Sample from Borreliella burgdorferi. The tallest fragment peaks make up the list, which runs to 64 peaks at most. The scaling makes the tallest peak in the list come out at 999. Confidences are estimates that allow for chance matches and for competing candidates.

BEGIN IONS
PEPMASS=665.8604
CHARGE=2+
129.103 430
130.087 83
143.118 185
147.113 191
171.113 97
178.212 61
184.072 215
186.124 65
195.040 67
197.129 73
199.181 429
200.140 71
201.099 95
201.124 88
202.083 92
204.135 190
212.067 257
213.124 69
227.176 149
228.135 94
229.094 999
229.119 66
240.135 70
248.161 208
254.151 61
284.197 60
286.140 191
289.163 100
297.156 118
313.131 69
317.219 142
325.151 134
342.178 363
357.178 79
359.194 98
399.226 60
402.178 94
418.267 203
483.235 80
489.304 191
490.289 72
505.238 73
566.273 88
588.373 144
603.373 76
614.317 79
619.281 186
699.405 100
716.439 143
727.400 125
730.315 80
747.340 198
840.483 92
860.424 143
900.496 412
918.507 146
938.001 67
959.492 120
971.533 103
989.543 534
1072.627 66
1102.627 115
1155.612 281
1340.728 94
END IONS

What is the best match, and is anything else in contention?
NNIAW[Oxidation]QVATLGK (0.99)

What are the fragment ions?
b2 = 229.09, y9 = 989.54, y1-H2O = 129.10, y8-H2O = 900.50, b3 = 342.18, b2-NH3 = 212.07, y4 = 418.27, y1 = 147.11, y5 = 489.30, y2 = 204.14, internal VA-CO = 143.12, y8 = 918.51, y6 = 588.37, y7 = 716.44, y3 = 317.22, b3-NH3 = 325.15, y10 = 1102.63, y9-H2O = 971.53, y7-NH3 = 699.41, internal VA = 171.11, a2 = 201.10, internal NI = 228.14, internal AW[Oxidation]Q = 402.18, y1-NH3 = 130.09, internal NI-CO = 200.14, y2-H2O = 186.12

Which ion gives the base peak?
m/z 229.094 is due to b2, that is, the first 2 residues (NN), charge 1+.

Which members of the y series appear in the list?
y1, y2, y3, y4, y5, y6, y7, y8, y9 and y10.